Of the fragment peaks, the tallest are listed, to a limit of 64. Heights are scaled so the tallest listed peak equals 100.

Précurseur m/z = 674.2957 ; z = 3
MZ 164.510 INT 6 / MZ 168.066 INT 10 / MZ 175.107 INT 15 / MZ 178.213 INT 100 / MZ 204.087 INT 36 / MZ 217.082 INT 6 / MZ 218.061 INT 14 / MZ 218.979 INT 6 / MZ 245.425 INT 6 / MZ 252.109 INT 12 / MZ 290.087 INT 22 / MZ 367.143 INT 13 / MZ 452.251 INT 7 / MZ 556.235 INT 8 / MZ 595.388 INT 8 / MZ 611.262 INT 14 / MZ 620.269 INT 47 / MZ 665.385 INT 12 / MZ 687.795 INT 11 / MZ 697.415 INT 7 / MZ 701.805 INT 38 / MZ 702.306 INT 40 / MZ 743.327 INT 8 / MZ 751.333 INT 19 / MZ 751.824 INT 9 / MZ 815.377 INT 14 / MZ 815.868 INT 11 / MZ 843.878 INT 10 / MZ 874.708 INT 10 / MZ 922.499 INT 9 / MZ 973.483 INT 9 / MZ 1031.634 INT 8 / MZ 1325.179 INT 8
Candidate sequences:
#1 NHC(cam)QNRDVSQYVQGC(cam)GV (prob. 0.99)
PTMs: carbamidomethylation on C3 and carbamidomethylation on C15 | Theoretical neutral mass: 2019.8639 Da | Intensity explained: 39% | Cleavages seen: 8 of 16 | Order not fixed by the main ion series: N1-H2, C3-S9, G16-V17
Labelled peaks: {"b10++": 620.269, "b11++ 13C": 702.306, "b11++": 701.805, "b12++": 751.333, "y2+": 175.107, "b13++": 815.377, "b10-H2O++": 611.262, "b2+": 252.109, "b14++": 843.878, "b9++": 556.235}

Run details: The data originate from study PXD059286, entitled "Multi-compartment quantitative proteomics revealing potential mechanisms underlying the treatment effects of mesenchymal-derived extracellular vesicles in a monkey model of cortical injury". Taxonomy: Macaca mulatta. Sample details: material: depleted plasma; health: cortical injury of primary motor cortex; time: 14 days after injury (before second infusion). Proteins were subjected to digestion with trypsin. MS2 spectra: HCD, acquired on Orbitrap Fusion Lumos.